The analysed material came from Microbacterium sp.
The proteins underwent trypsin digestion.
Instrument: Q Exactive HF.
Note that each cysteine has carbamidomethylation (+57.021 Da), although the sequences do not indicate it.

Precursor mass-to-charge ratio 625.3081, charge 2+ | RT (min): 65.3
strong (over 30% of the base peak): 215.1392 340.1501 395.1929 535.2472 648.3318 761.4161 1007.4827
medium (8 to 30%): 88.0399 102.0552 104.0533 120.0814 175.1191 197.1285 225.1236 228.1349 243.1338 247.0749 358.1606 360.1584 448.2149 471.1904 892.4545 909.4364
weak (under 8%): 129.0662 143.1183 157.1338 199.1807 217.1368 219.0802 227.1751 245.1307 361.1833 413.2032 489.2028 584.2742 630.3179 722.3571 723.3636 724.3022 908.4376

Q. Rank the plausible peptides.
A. ELDMLLSSGER
Confidence: high, 99%

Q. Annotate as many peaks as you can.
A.
88.0399  imm. D
102.0552  a1
104.0533  imm. M
175.1191  y1
199.1807  internal LL-CO
215.1392  a2
217.1368  internal ML-CO
219.0802  internal DM-CO
225.1236  b2-H2O
227.1751  internal LL
243.1338  b2
245.1307  internal ML
247.0749  internal DM
340.1501  b3-H2O
358.1606  b3
360.1584  internal LDM
361.1833  y3
448.2149  y4
471.1904  b4-H2O
489.2028  b4
535.2472  y5
584.2742  b5-H2O
630.3179  y6-H2O
648.3318  y6
761.4161  y7
892.4545  y8
1007.4827  y9

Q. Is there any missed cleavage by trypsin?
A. Count: 0.

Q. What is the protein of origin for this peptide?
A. Aspartokinase (RSA3_12720, A0A147F5G4, Microbacterium testaceum), residues 65 to 75 (shared; other genes: 4).

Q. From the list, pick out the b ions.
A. b2, b3 and b4.

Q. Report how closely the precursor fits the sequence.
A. The calculated m/z equals 625.3083; accordingly, the error equals -0.3 ppm.